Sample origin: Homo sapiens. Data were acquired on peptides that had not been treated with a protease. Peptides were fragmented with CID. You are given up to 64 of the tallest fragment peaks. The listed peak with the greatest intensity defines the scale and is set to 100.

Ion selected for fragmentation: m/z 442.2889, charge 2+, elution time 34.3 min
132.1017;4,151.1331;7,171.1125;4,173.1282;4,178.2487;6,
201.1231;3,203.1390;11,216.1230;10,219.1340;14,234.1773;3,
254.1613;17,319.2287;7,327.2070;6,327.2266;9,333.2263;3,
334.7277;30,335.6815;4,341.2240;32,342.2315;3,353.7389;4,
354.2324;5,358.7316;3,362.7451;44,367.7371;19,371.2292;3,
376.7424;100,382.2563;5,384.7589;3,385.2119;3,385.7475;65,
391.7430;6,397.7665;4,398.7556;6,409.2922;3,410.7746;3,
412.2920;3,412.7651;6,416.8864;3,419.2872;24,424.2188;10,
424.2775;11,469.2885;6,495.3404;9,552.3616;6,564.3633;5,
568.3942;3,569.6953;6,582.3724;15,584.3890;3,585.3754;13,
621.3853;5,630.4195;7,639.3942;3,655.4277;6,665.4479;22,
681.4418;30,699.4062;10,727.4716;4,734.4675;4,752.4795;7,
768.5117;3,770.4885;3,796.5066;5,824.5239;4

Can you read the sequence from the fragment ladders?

Charge 2+ and m/z 442.2889 put the neutral mass of the precursor at 882.563 Da.

Stepping through the y ions from the C-terminus, beginning from water plus a proton (19.018):
y1 132.1017: +113.0839 = L/I
y2 219.1340: +87.0323 = S
y ion 630.4195: +411.2855 = residues not identified by this step
y ion 727.4716: +97.0521 = P
From the last y ion to the whole peptide (MH+): 156.10 = R

b-ion ladder, read starting at the N-terminus, from a single proton (1.007):
b2 254.1613: +253.1540 = a gap consistent with P + R
b3 382.2563: +128.0950 = K
b4 495.3404: +113.0841 = L/I
b5 552.3616: +57.0212 = G
b6 665.4479: +113.0863 = L/I
b7 752.4795: +87.0316 = S
Mass difference, last b ion to MH+ minus H2O: 113.08 = L/I

The matched sequence, RPKIGLSL, has a theoretical mass of 882.565 Da. The masses do not tell L from I, so that choice is not read from the ladders.

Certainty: very high
Peak annotations: 132.1017 (y1 +L), 219.1340 (y2 +S), 630.4195 (y6), 727.4716 (y7 +P), 254.1613 (b2 +RP), 382.2563 (b3 +K), 495.3404 (b4 +I), 552.3616 (b5 +G), 665.4479 (b6 +L), 333.2263 (b6^2), 752.4795 (b7 +S), 376.7424 (b7^2), 201.1231 (y2-18), 371.2292 (y4-18), 734.4675 (b7-18), 367.7371 (b7-18^2), 412.2920 (KIGL internal)